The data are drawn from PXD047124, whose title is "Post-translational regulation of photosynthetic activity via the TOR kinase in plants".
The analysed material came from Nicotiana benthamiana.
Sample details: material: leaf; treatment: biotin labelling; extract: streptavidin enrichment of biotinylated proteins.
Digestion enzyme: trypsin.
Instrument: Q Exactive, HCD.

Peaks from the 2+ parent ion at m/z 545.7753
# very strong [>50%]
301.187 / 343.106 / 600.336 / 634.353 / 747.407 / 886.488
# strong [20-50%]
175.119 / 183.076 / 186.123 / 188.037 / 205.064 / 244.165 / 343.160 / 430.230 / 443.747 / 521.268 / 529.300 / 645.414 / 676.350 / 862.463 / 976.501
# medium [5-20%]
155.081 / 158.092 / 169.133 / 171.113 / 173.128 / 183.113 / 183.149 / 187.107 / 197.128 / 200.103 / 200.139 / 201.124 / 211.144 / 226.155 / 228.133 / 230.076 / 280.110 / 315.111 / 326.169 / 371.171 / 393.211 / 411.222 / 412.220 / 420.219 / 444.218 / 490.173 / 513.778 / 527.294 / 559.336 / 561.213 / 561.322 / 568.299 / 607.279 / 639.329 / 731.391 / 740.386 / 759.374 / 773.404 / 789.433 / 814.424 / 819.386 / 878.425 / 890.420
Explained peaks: 205.064 b2; 301.187 y3-H2O; 430.230 y4-H2O; 443.747 y8 2+; 513.778 p-CH4SO 2+; 561.322 y5; 676.350 y6; 789.433 y7; 886.488 y8
Proposed sequence: GM[Oxidation]PLDLEATK
Probability: 90%
Mods: oxidation on M2; Molecular formula: C46H79N11O17S; Theoretical neutral mass: 1089.5376 Da; Explained intensity: 20%; Cleavages seen: 4 of 9; Order taken from the database: G1-M2, L6-K10